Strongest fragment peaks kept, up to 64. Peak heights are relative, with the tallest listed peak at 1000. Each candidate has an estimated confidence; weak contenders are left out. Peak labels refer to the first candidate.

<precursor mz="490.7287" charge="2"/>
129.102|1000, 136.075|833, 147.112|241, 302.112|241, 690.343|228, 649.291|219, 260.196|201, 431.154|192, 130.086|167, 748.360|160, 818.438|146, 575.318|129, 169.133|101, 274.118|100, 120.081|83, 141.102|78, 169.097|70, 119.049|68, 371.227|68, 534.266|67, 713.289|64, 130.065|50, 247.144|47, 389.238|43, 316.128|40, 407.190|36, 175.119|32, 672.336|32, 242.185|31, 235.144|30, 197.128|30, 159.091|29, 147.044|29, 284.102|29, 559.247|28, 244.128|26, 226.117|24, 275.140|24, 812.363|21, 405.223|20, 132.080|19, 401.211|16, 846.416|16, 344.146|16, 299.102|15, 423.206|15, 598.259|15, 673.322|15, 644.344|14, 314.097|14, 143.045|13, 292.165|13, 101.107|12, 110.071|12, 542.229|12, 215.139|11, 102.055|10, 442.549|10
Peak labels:
mz,ion
102.055,imm(E)
120.081,imm(F)
141.102,a2
169.097,b2
175.119,y1
405.223,y3-CH4SO
534.266,y4-CH4SO
598.259,y4
649.291,y5-CH4SO
713.289,y5
748.360,y6-CH4SO
812.363,y6
Sequences that fit:
1. APVDEFM(ox)R, high, 90%
PTMs: oxidation on M7; Chemical formula: C42H65N11O14S; Mass error: -0.5 ppm; Intensity explained: 16%; Backbone bonds with an ion: 4 of 7; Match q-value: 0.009; Protein: Methyl-accepting chemotaxis protein (HMPREF9195_00325, A0AA87NN47); Residues the ladder does not order: A1-P2, E5-M7
Likely co-fragmented peptide: YKDWELK, 2+, precursor 491.26. Ions: y1 147.112, y2 260.196, b2 292.165, y3 389.238, b3 407.190, y4 575.318, y5 690.343, y6 818.438

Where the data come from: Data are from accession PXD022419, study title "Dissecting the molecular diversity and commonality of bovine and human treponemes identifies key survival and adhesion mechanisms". Sample details: material: cell pellet. Protease for the digest: trypsin. Spectra were acquired on Q Exactive.